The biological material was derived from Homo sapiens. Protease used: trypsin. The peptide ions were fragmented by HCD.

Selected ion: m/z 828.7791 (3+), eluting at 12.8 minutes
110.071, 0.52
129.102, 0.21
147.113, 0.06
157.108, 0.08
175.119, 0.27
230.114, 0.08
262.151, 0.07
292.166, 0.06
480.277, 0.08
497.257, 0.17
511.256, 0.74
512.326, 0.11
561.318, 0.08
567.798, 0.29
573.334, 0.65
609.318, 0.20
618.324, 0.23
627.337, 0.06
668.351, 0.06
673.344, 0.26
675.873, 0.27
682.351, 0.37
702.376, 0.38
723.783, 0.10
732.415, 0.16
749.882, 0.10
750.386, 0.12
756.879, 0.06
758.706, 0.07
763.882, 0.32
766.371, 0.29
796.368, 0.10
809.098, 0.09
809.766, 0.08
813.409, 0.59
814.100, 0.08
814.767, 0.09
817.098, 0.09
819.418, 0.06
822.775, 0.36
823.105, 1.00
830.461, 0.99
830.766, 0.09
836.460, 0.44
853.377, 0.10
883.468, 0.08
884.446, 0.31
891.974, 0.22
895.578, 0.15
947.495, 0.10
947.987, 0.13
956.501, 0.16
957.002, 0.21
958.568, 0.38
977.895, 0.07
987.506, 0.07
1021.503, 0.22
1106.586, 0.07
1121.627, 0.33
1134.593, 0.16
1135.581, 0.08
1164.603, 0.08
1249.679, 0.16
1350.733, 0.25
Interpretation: RLLEGEDAHLTQYKKEPVTTR (confidence 99%)
PTMs: none
Calculated mass: 2483.3132 Da
Precursor error: +0.9 ppm
Share of listed intensity explained: 74%
Protein: Keratin, type I cytoskeletal 17 (KRT17, Q04695)
Species: Homo sapiens
Measured neutral mass: 2483.315 Da
Order not fixed by the main ion series: L2-D7, P17-T20
Annotated peaks:
m/z 110.07: H immonium
m/z 157.11: y1-H2O
m/z 175.12: y1
m/z 230.11: TQ internal
m/z 292.17: YK internal
m/z 511.26: b9²⁺
m/z 561.32: y9²⁺
m/z 567.80: b10²⁺
m/z 573.33: y5
m/z 609.32: b11-H2O²⁺
m/z 618.32: b11²⁺
m/z 673.34: b12-H2O²⁺
m/z 675.87: y11²⁺
m/z 682.35: b12²⁺
m/z 702.38: y6
m/z 732.42: y12²⁺
m/z 763.88: b13²⁺
m/z 813.41: b7
m/z 819.42: b14-NH3²⁺
m/z 822.78: p-H2O³⁺
m/z 823.11: p-NH3³⁺
m/z 836.46: y14²⁺
m/z 883.47: b15-NH3²⁺
m/z 884.45: b8
m/z 891.97: b15²⁺
m/z 947.50: b16-H2O²⁺
m/z 947.99: b16-NH3²⁺
m/z 956.50: b16²⁺
m/z 957.00: b16²⁺ iso1
m/z 958.57: y8
m/z 1021.50: b9
m/z 1106.59: a10
m/z 1121.63: y9
m/z 1134.59: b10
m/z 1164.60: y20²⁺
m/z 1249.68: y10
m/z 1350.73: y11